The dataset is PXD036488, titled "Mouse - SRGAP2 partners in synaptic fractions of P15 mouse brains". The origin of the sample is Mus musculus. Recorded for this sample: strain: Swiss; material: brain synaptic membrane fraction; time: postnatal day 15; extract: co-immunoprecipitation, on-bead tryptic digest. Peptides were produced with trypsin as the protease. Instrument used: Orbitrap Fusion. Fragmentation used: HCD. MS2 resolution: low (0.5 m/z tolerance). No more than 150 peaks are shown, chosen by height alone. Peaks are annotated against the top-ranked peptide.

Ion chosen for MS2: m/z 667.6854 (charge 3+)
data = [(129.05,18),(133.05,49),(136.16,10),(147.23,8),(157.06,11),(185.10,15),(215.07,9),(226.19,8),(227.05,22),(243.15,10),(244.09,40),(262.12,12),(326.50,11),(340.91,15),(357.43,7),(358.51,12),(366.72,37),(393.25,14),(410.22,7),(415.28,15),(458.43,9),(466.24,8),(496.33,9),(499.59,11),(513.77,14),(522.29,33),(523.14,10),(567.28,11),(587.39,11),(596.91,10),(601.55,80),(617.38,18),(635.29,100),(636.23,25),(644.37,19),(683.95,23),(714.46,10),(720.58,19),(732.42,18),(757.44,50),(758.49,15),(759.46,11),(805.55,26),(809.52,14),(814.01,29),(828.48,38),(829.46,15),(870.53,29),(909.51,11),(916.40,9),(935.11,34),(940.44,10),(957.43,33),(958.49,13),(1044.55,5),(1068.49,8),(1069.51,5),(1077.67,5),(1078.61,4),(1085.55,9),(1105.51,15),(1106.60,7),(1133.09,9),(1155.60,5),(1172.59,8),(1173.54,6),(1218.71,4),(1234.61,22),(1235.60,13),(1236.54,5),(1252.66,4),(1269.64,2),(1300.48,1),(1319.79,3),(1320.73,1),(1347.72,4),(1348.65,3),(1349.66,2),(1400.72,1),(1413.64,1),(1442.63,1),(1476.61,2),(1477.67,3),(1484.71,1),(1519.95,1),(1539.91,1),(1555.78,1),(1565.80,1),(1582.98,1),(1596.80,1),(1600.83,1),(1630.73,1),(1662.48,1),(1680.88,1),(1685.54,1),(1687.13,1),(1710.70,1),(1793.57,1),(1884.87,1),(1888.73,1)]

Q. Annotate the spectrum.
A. 133.05: y(1), 262.12: y(2), 644.37: y(5), 757.44: y(6), 828.48: y(7), 1085.55: y(9), 1172.59: y(10), 1269.64: y(11), 683.95: y(12)^2+, 185.10: b(2), 393.25: b(4), 522.29: b(5), 732.42: b(7), 366.72: b(7)^2+, 916.40: b(9), 1044.55: b(10), 814.01: b(15)^2+, 870.53: b(16)^2+, 935.11: b(17)^2+, 244.09: y(2)-18, 940.44: y(8)-17, 1068.49: y(9)-17, 1252.66: y(11)-17, 617.38: b(6)-18, 513.77: b(10)-18^2+, 157.06: a(2), 635.29: b(6) or y(11)^2+, 957.43: y(8) or y(17)^2+, 523.14: b(5) isotope, 758.49: y(6) isotope, 1069.51: y(9)-17 isotope

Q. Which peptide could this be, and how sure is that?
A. SPAHELPPSQEALRLLEN
Conf.: 0.99
Not ruled out: none close

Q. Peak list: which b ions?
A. b2, b4, b5, b7, b9, b10, b15, b16 and b17.

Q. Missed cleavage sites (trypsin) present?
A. 1 altogether: after R14.

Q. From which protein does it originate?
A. SLIT-ROBO Rho GTPase-activating protein 2 (Srgap2, A0A087WNM1), residues 841 to 858.

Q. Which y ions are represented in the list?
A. y1, y2, y5, y6, y7, y9, y10, y11 and y12.